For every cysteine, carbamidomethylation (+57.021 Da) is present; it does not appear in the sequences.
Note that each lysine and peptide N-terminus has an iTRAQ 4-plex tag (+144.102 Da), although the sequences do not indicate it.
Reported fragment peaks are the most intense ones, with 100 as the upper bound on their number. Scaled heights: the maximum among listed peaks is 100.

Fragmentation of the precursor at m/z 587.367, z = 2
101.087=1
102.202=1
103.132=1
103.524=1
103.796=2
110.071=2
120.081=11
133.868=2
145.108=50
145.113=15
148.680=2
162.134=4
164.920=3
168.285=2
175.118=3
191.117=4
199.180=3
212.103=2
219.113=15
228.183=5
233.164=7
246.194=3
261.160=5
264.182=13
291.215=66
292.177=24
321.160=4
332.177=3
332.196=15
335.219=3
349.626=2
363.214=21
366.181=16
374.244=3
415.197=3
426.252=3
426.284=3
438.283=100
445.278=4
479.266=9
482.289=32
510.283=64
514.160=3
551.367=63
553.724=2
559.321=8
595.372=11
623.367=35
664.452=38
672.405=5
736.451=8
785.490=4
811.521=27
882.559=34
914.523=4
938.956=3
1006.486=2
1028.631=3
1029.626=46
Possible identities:
#1 FAFLLFK, probability 0.99
Mods: only the fixed ones
Calculated monoisotopic mass: 1172.7201 Da
Measured neutral mass: 1172.719 Da
Residues whose order the peaks leave open: none
Peak annotations:
291.215 → y1+ +K
438.283 → y2+ +F
551.367 → y3+ +L
664.452 → y4+ +L
811.521 → y5+ +F
882.559 → y6+ +A
292.177 → b1+ +F
363.214 → b2+ +A
510.283 → b3+ +F
623.367 → b4+ +L
736.451 → b5+ +L
264.182 → a1+
335.219 → a2+
482.289 → a3+
595.372 → a4+
191.117 → internal AF-CO
219.113 → internal AF
233.164 → internal FL-CO
261.160 → internal FL
332.196 → internal AFL
374.244 → internal FLL
445.278 → internal AFLL
120.081 → imm(F)
145.108 → intact tag

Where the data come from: Organism(s): Mus musculus. Experimental condition: material: sperm; itraq mix: Cmtm4 knockout and wild type. Proteolysis: trypsin. Mass spectrometer: Q Exactive.